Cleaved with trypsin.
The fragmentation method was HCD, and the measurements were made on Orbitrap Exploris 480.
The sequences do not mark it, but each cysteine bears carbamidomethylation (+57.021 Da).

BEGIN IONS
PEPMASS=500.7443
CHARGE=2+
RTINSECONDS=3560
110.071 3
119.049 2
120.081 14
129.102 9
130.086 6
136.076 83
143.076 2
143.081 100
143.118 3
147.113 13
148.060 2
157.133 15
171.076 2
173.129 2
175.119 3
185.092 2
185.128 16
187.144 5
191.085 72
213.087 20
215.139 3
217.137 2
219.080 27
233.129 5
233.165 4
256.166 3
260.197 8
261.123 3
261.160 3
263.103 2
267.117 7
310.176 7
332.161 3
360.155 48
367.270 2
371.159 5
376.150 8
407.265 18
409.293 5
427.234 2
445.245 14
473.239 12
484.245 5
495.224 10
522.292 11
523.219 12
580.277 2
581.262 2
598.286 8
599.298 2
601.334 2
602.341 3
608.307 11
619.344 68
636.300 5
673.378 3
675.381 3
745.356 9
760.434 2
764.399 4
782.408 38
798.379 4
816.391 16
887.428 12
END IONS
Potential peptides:
1) SMYPDFIK, probability 0.99
PTMs: none | Calculated mass: 999.4736 Da | Mass error: +0.5 ppm | Explained intensity: 62% | Cleavages seen: 6 of 7 | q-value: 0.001 | Cleavage: one end was not made by the enzyme | Stretches of unproven order: S1-M2
Ion assignments:
147.113  y1
260.197  y2
407.265  y3
522.292  y4
619.344  y5
310.176  y5^2+
782.408  y6
219.080  b2
129.102  y1-H2O
130.086  y1-NH3
601.334  y5-H2O
764.399  y6-H2O
191.085  a2
185.092  internal-PD-CO
213.087  internal-PD
233.129  internal-YP-CO
233.165  internal-FI-CO
261.123  internal-YP
261.160  internal-FI
263.103  internal-DF
360.155  internal-PDF
376.150  internal-YPD
473.239  internal-PDFI
523.219  internal-YPDF
120.081  imm. F
136.076  imm. Y